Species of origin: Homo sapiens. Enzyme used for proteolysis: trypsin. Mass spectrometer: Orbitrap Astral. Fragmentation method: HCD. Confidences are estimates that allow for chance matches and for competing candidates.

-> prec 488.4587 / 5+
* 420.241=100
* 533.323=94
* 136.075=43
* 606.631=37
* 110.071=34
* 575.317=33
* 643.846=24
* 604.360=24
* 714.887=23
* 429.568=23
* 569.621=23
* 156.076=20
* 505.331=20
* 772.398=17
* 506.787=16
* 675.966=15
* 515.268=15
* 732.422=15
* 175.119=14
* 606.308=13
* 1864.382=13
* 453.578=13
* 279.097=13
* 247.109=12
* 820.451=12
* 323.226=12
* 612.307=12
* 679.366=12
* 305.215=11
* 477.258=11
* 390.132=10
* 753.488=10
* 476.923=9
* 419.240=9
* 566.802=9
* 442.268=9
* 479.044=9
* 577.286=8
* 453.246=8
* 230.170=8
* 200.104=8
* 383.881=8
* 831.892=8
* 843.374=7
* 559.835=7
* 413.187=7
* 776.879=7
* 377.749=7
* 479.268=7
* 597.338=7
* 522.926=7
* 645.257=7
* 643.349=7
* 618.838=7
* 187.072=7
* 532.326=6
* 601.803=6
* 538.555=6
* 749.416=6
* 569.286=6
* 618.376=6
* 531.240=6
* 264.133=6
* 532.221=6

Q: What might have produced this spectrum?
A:
#1 [+304.2071]-DLAQYDAAHHEEFK[+304.2071]R: 99%

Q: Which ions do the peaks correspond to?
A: 110.071 imm H; 136.075 imm Y; 175.119 y1+; 187.072 DA internal; 200.104 AQ internal; 279.097 YD internal; 305.215 intact tag; 377.749 y3++; 383.881 y6+++; 420.241 b1+; 429.568 y7+++; 442.268 y4++; 453.246 y8+++; 453.578 y8+++ isotope; 476.923 y9+++; 477.258 y9+++ isotope; 505.331 a2+; 506.787 y5++; 515.268 y10+++; 533.323 b2+; 566.802 y6-NH3++; 569.621 y11+++; 575.317 y6++; 604.360 b3+; 612.307 y12+++; 643.846 y7++; 679.366 y8++; 714.887 y9++; 732.422 b4+; 772.398 y10++

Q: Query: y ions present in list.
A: y1, y3, y4, y5, y6, y7, y8, y9, y10, y11 and y12.